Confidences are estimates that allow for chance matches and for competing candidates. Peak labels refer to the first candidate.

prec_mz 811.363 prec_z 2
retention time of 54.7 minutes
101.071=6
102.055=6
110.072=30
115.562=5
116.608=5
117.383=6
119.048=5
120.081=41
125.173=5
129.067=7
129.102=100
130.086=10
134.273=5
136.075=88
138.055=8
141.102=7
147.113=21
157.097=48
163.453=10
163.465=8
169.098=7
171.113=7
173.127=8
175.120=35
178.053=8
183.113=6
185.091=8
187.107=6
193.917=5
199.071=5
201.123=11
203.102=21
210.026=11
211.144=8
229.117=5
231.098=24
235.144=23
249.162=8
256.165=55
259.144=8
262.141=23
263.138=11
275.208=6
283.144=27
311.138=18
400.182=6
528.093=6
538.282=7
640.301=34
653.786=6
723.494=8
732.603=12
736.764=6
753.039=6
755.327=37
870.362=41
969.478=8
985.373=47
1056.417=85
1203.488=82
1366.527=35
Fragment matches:
- y1, 175.120
- y5, 640.301
- y6, 755.327
- y7, 870.362
- y8, 985.373
- y9, 1056.417
- y10, 1203.488
- b2, 157.097
- b3, 256.165
- a2, 129.102
- internal VY-CO, 235.144
- internal VY, 263.138
- internal YF-CO, 283.144
- internal YF, 311.138
- imm. F, 120.081
- imm. Y, 136.075
Possible sequences:
* GVVYFADDDNTYSR, probability 99%
Calculated mass: 1620.7056 Da
Explained intensity: 64%
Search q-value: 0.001

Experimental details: The material is from Sus scrofa domesticus. Sample conditions: strain: primary endometrial cells; material: extracellular vesicles from cell culture medium; medium: DMEM without fetal bovine serum. Protein digestion was performed with trypsin. For these measurements the instrument was Q Exactive.